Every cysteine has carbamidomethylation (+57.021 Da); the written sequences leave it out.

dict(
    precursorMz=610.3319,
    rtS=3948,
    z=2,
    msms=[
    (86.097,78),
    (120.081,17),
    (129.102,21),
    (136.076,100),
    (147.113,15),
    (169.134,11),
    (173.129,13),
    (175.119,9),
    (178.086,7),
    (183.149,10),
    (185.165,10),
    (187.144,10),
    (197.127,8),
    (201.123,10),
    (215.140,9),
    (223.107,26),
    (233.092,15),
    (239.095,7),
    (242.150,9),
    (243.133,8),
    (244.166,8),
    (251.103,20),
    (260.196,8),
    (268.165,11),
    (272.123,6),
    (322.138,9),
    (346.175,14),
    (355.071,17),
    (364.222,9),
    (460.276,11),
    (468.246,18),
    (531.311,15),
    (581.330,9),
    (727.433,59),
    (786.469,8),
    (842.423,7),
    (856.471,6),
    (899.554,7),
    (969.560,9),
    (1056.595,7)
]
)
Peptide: YSLEPVAAELK, very strong, 99%
Modifications: none
Molecular formula: C56H90N12O18
Calculated mass: 1218.6496 Da
Precursor error: -0.3 ppm
Explained intensity: 81%
Bonds covered: 8 of 10
Observed mass: 1218.649 Da
Order not fixed by the main ion series: P5-V6, A8-E9
Ions assigned:
ion	m/z
y(1)	147.11
y(2)	260.20
y(4)	460.28
y(5)	531.31
y(7)	727.43
y(7)++	364.22
y(8)	856.47
y(9)	969.56
y(10)	1056.60
b(2)	251.10
y(1)-H2O	129.10
b(2)-H2O	233.09
b(3)-H2O	346.18
a(2)	223.11
int PV-CO	169.13
int SL-CO	173.13
int PV	197.13
int SL	201.12
int LE-CO	215.14
int VAA	242.15
int LE	243.13
int PVA	268.17
int AAE	272.12
int PVAAE	468.25
int PVAAEL	581.33
imm. L/I	86.10
imm. Y	136.08

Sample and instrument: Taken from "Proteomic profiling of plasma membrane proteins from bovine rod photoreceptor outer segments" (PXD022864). Species in the dataset: Bos taurus and Mus musculus. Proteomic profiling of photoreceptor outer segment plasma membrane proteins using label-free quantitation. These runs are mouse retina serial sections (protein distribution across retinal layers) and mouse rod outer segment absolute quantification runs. Experimental condition: material: retina serial section; section number: 3. The protease here was trypsin. Instrument: Q Exactive HF; fragmentation: HCD.